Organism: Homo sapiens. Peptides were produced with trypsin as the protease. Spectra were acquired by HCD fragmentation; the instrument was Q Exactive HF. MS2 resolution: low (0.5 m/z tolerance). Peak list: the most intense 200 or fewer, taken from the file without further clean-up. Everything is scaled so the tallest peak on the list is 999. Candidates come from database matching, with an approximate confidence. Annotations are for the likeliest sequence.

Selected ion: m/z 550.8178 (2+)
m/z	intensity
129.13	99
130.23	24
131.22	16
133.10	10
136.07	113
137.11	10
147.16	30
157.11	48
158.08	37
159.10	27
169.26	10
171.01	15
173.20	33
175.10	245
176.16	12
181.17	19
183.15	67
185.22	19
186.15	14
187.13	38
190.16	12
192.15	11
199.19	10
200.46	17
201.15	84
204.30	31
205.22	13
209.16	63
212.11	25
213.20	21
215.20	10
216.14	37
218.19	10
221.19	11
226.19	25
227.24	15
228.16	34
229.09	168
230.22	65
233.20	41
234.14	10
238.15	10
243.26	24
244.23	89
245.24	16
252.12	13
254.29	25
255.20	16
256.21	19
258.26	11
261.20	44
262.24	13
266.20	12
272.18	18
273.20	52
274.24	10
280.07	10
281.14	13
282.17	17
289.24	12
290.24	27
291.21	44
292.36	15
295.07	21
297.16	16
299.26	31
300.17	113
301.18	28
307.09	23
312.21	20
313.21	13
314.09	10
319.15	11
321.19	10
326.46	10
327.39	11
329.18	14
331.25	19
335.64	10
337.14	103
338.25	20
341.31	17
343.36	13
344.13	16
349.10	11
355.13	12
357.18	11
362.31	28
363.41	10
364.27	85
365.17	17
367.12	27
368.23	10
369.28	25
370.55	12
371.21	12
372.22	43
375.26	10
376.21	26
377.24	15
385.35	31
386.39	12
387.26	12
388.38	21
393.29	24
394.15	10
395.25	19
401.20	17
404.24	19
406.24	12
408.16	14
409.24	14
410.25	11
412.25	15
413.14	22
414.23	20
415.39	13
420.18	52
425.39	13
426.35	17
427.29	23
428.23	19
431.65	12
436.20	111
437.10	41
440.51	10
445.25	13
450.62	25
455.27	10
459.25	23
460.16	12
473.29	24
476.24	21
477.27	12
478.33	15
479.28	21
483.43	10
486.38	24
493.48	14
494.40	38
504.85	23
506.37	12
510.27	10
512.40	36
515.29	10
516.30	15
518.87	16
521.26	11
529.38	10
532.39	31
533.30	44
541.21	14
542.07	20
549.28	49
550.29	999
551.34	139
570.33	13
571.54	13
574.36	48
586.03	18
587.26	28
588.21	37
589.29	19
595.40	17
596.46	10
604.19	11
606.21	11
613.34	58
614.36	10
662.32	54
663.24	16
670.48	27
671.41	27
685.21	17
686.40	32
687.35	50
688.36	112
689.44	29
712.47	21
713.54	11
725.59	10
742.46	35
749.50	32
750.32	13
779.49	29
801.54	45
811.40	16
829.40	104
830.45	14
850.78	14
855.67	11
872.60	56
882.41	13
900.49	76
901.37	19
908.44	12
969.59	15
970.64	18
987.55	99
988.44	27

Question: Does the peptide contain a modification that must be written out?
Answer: No modifications to list.

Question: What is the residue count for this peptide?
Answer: Residues: 10.

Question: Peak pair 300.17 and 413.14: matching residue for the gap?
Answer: A difference of 112.97 is observed; it matches leucine or isoleucine (L/I), residue mass 113.08.

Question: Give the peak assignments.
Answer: y1-H2O 129.13, y1 147.16, a2 201.15, y2-H2O 226.19, b2 229.09, y2 244.23, a3 272.18, b3-H2O 282.17, b3 300.17, y3 372.22, b4-H2O 395.25, b4 413.14, y4-H2O 455.27, y4 473.29, y9 2+ 494.40, b5-NH3 510.27, parent-H2O 2+ 542.07, y5 574.36, y6 688.36, y6 iso1 689.44, y7 801.54, y8 872.60, y9 987.55, y9 iso1 988.44

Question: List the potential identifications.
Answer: LDALNTTKPK
Confidence in the match: very high

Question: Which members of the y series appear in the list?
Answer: y1, y2, y3, y4, y5, y6, y7, y8 and y9.